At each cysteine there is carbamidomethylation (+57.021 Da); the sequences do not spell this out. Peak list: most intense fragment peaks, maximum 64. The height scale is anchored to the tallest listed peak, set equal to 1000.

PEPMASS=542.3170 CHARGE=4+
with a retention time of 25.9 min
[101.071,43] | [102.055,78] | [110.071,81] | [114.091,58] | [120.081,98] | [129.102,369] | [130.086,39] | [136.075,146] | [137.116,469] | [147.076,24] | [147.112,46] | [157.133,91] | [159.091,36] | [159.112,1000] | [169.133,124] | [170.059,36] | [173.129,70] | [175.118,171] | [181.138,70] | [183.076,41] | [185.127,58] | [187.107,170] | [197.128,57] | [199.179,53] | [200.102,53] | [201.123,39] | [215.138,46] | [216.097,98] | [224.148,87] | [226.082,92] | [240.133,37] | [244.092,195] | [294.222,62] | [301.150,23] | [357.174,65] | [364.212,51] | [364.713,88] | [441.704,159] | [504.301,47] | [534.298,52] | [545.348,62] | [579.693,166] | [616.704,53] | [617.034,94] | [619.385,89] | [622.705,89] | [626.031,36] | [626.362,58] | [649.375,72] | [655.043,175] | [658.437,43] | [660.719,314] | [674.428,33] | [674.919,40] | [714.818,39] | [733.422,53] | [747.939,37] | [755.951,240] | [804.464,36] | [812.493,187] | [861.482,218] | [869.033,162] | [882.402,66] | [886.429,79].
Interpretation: SVNELIYKRGYGKINKKR (prob. 99%)
Elemental formula: C97H164N30O26; Error: -2.0 ppm; Share of listed intensity explained: 47%; Protein match: Large ribosomal subunit protein uL30 (RPL7, P18124); Location: 149-166; Taxon: Homo sapiens; Neutral mass: 2165.239 Da; Residues whose order the peaks leave open: S1-V2, Y7-K13, N15-K17
Fragment assignments:
[101.071,43] (unknown) | [102.055,78] (E immonium) | [110.071,81] (unknown) | [114.091,58] (unknown) | [120.081,98] (unknown) | [129.102,369] (unknown) | [130.086,39] (unknown) | [136.075,146] (Y immonium) | [137.116,469] (unknown) | [147.076,24] (unknown) | [147.112,46] (unknown) | [157.133,91] (unknown) | [159.091,36] (unknown) | [159.112,1000] (a2+) | [169.133,124] (unknown) | [170.059,36] (unknown) | [173.129,70] (unknown) | [175.118,171] (y1+) | [181.138,70] (unknown) | [183.076,41] (unknown) | [185.127,58] (unknown) | [187.107,170] (b2+) | [197.128,57] (unknown) | [199.179,53] (unknown) | [200.102,53] (unknown) | [201.123,39] (unknown) | [215.138,46] (unknown) | [216.097,98] (internal NE-CO) | [224.148,87] (unknown) | [226.082,92] (internal NE-H2O) | [240.133,37] (unknown) | [244.092,195] (internal NE) | [294.222,62] (unknown) | [301.150,23] (b3+) | [357.174,65] (internal NEL) | [364.212,51] (unknown) | [364.713,88] (unknown) | [441.704,159] (unknown) | [504.301,47] (y12+++) | [534.298,52] (unknown) | [545.348,62] (y4+) | [579.693,166] (y14+++) | [616.704,53] (unknown) | [617.034,94] (unknown) | [619.385,89] (unknown) | [622.705,89] (y15+++) | [626.031,36] (unknown) | [626.362,58] (unknown) | [649.375,72] (unknown) | [655.043,175] (unknown) | [658.437,43] (y5+) | [660.719,314] (y16+++) | [674.428,33] (unknown) | [674.919,40] (unknown) | [714.818,39] (unknown) | [733.422,53] (unknown) | [747.939,37] (unknown) | [755.951,240] (y12++) | [804.464,36] (unknown) | [812.493,187] (y13++) | [861.482,218] (unknown) | [869.033,162] (y14++) | [882.402,66] (unknown) | [886.429,79] (unknown).

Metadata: Material from Homo sapiens was analysed. SILAC-labelled cell lysates mixed, limited proteolysis with proteinase K followed by trypsin (double digestion) or trypsin only (single digestion); bottom-up LC-MS/MS on a Q Exactive, three technical injections per biological replicate. The sample: material: cell lysate; method: SILAC, Q Exactive; silac pair: MCF-10A vs MCF-7. The digesting enzyme was trypsin. Precursors were fragmented using HCD.